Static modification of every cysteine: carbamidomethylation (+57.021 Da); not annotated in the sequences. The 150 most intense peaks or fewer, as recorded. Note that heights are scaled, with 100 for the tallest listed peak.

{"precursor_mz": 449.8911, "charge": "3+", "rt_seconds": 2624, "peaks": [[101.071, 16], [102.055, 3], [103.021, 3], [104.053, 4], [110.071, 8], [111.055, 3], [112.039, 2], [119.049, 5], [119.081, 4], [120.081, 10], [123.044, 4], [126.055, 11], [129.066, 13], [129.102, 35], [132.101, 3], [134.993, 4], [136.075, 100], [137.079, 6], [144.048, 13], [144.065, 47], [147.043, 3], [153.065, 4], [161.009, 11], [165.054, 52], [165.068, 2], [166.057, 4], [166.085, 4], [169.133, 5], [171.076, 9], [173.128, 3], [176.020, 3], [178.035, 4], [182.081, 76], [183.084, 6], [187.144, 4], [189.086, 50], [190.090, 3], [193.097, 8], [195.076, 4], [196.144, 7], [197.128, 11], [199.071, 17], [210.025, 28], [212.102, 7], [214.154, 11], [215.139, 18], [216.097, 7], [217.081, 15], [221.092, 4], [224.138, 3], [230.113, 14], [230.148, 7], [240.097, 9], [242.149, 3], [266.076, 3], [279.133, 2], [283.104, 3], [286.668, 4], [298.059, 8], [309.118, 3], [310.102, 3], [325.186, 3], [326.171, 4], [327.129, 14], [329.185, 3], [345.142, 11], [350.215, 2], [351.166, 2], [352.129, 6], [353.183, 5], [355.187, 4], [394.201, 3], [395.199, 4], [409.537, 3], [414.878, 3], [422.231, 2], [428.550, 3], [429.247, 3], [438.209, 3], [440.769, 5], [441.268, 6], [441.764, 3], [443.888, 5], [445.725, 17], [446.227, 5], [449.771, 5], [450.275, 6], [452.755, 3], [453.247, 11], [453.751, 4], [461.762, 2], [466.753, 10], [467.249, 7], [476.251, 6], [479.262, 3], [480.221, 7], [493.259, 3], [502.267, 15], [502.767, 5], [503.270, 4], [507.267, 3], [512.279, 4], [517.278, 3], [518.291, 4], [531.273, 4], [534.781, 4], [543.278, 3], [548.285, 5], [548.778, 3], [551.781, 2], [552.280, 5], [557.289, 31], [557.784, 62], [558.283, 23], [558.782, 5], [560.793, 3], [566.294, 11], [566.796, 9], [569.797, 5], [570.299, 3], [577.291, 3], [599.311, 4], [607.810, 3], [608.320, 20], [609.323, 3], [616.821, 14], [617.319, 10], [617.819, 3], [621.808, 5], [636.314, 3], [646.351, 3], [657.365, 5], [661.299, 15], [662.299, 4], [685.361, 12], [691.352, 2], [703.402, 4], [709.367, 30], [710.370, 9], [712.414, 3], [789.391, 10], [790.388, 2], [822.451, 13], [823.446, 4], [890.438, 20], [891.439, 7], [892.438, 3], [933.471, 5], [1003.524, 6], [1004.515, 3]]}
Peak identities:
- y1+, 182.081
- y5+, 661.299
- y6+, 789.391
- y6++, 395.199
- y7+, 890.438
- y7++, 445.725
- y9++, 566.294
- y10++, 616.821
- b2+, 217.081
- b3+, 345.142
- b9+, 1003.524
- b9++, 502.267
- y9-H2O++, 557.289
- y9-NH3++, 557.784
- y10-H2O++, 607.810
- b2-H2O+, 199.071
- b3-H2O+, 327.129
- b9-H2O++, 493.259
- a2+, 189.086
- precursor-H2O+++, 443.888
- internal-IT-CO, 187.144
- internal-GY-CO, 193.097
- internal-IT-H2O, 197.128
- internal-TQ-H2O, 212.102
- internal-QI-CO, 214.154
- internal-IT, 215.139
- internal-GY, 221.092
- internal-TQ, 230.113
- internal-TK, 230.148
- internal-QI, 242.149
- internal-MGY, 352.129
- imm. Q, 101.071
- imm. M, 104.053
- imm. Y, 136.075
- imm. Y iso1, 137.079
- y1+ iso1, 183.084
- a2+ iso1, 190.090
- y7++ iso1, 446.227
- b9++ iso1, 502.767
- b9++ iso2, 503.270
- y9-NH3++ iso1, 558.283
- y9-NH3++ iso2, 558.782
- y9++ iso1, 566.796
- y10++ iso1, 617.319
- y10++ iso2, 617.819
- y5+ iso1, 662.299
- y6+ iso1, 790.388
- y7+ iso1, 891.439
- y7+ iso2, 892.438
Sequence: DTQITKKMGYY, probability 99%
Mods: none | Formula: C60H94N14O19S | Monoisotopic mass: 1346.6540 Da | Precursor mass error: -1.9 ppm | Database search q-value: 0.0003 | Source protein: DNA-dependent protein kinase catalytic subunit (PRKDC, P78527) | Location: 1864-1874 | Organism: Homo sapiens | Measured neutral mass: 1346.651 Da | Order not shown by the fragments: K7-G9

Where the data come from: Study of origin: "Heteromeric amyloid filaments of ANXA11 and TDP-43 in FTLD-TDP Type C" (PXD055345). The sample under study is from Homo sapiens. Sample details: material: prefrontal cortex, sarkosyl-insoluble filament extract; clinical group: FTLD-TDP type C; extract: sarkosyl-insoluble, chymotrypsin digest; fraction: 3. Protease: chymotrypsin. Fragment spectra were generated by HCD and measured on Q Exactive Plus.